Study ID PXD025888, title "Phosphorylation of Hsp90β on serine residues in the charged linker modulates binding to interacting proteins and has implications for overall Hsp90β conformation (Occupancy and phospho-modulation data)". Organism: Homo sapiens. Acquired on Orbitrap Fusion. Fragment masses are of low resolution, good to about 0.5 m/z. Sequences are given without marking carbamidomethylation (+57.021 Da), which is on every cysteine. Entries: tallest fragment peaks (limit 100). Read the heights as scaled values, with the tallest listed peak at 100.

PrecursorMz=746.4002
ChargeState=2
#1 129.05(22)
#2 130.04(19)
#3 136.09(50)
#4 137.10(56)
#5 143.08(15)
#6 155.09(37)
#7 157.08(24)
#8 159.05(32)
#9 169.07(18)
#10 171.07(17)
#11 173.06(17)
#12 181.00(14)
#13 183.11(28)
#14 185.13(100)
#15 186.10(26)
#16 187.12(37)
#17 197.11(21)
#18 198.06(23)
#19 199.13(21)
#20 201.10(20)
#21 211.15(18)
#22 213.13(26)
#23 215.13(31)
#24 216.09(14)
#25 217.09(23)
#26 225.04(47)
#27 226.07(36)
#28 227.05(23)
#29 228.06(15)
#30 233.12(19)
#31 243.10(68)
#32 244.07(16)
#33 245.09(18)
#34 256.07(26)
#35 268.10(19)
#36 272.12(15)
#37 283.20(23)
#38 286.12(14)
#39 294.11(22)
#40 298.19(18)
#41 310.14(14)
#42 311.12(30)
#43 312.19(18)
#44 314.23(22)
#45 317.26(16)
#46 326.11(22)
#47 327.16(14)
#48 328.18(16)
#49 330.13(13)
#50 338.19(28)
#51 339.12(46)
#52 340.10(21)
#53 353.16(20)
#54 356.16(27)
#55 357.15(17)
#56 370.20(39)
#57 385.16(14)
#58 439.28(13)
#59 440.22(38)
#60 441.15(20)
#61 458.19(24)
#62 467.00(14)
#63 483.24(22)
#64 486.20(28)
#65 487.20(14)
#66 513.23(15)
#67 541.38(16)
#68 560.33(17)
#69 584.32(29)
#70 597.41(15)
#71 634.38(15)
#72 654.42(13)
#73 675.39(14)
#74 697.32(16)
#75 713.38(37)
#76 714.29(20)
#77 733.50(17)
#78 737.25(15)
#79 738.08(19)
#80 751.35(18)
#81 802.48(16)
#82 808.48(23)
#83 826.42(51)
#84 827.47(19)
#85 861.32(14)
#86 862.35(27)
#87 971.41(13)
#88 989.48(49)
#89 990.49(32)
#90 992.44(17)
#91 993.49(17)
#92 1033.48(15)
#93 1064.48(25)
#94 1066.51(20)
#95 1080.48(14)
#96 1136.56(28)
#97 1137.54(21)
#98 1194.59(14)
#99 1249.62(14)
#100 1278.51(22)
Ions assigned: y1 +K[Label:13C(6)15N(2)] at 155.09 | y2 +T at 256.07 | y3 +N at 370.20 | y4 +L at 483.24 | y5 +T at 584.32 | y6 +E at 713.38 | y7 +L at 826.42 | y8 +Y at 989.48 | y9 +F at 1136.56 | y10 +L at 1249.62 | b2 +QN at 243.10 | b3 +L at 356.16 | y1-H2O at 137.10 | y3-NH3 at 353.16 | y7-H2O at 808.48 | b2-H2O at 225.04 | b3-H2O at 338.19 | b3-NH3 at 339.12 | b4-NH3 at 486.20 | b8-NH3 at 992.44 | a2 at 215.13 | a3 at 328.18 | Y immonium at 136.09 | y6 M+1 at 714.29 | y7 M+1 at 827.47 | y8 M+1 at 990.49 | y9 M+1 at 1137.54
Suggested sequence: QNLFYLETLNTK[Label:13C(6)15N(2)] (confidence 0.99)
Elemental formula: C62[13C]6H106N14[15N]2O21; Precursor error: -0.1 ppm; Backbone bonds with an ion: 10 of 11; Organism: Homo sapiens; Observed mass: 1490.786 Da; Residues the ladder does not order: Q1-N2